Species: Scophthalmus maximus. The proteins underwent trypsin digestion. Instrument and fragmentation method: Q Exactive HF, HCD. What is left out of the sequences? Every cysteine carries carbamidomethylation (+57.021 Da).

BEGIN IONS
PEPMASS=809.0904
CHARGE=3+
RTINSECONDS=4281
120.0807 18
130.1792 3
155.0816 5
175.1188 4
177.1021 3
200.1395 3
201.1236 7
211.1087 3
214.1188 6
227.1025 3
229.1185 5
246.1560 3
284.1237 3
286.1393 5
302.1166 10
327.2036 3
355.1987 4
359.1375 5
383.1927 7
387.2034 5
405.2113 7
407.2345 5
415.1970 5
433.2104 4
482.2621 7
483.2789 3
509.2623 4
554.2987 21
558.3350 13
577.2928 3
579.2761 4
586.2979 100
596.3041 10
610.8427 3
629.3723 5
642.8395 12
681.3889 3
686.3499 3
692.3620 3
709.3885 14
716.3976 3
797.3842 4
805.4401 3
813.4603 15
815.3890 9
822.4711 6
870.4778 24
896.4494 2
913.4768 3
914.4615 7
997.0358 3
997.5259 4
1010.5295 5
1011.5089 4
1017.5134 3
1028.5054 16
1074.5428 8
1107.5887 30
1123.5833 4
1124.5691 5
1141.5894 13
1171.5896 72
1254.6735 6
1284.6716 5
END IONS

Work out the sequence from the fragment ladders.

Precursor m/z 809.0904, charge 3+, neutral mass 2424.249 Da.

y series, C-terminal residue first, counted from water plus a proton (19.018):
y1 175.1188: +156.1010 = R
y2 246.1560: +71.0372 = A
y(n) 558.3350: +312.1790 = residues not identified by this step
y(n) 629.3723: +71.0373 = A
y(n) 716.3976: +87.0253 = S
y(n) 813.4603: +97.0627 = P
y(n) 870.4778: +57.0175 = G
y(n) 1017.5134: +147.0356 = M(+15.99)
y(n) 1074.5428: +57.0294 = G
y(n) 1171.5896: +97.0468 = P
y(n) 1284.6716: +113.0820 = L/I
Remaining mass between the last y ion and MH+: 1140.59 = residues not identified by this step

The b series goes from the N-terminus, and its starting value is a proton (1.007):
b2 229.1185: +228.1112 = a gap that fits D + L/I, or E + V, or M + P (order open)
b3 286.1393: +57.0208 = G
b4 433.2104: +147.0711 = F
b(n) 815.3890: +382.1786 = residues not identified by this step
b(n) 914.4615: +99.0725 = V
b(n) 1028.5054: +114.0439 = N
b(n) 1141.5894: +113.0840 = L/I
b(n) 1254.6735: +113.0841 = L/I

Result: [228.1112 Da]GF[382.1786 Da]VNLLPGM(ox)GPSA[312.1790 Da]AR, incomplete where a mass is shown. Any L could be I.

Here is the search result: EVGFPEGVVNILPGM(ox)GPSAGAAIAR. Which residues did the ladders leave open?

- EV: calculated 228.111, observed 228.1112
- PEGV: calculated 382.185, observed 382.1786
- GAAI: calculated 312.180, observed 312.1790
Total: 2424.247 Da calculated, 2424.249 Da from the precursor.

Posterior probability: 0.99
Fragment matches: imm F at 120.0807 | internal-PG at 155.0816 | y1 at 175.1188 | a2 at 201.1236 | b2-H2O at 211.1087 | internal-VN at 214.1188 | internal-PE at 227.1025 | b2 at 229.1185 | y2 at 246.1560 | internal-PEG at 284.1237 | b3 at 286.1393 | internal-PGM(ox) at 302.1166 | internal-VNI at 327.2036 | internal-PGM(ox)G at 359.1375 | internal-PEGV at 383.1927 | a4 at 405.2113 | y9²⁺ at 407.2345 | b4-H2O at 415.1970 | b4 at 433.2104 | internal-PEGVV at 482.2621 | y11²⁺ at 509.2623 | y13-CH4SO²⁺ at 554.2987 | y6 at 558.3350 | y13-H2O²⁺ at 577.2928 | y13²⁺ at 586.2979 | internal-PEGVVN at 596.3041 | y14-CH4SO²⁺ at 610.8427 | y7 at 629.3723 | y14²⁺ at 642.8395 | y8 at 716.3976 | b8-H2O at 797.3842 | y9 at 813.4603 | b8 at 815.3890 | y10 at 870.4778 | b9-H2O at 896.4494 | b9 at 914.4615 | y21²⁺ at 997.0358 | y11 at 1017.5134 | b10 at 1028.5054 | y12 at 1074.5428 | y13-CH4SO at 1107.5887 | b11-H2O at 1123.5833 | b11-NH3 at 1124.5691 | b11 at 1141.5894 | y13 at 1171.5896 | b12 at 1254.6735 | y14 at 1284.6716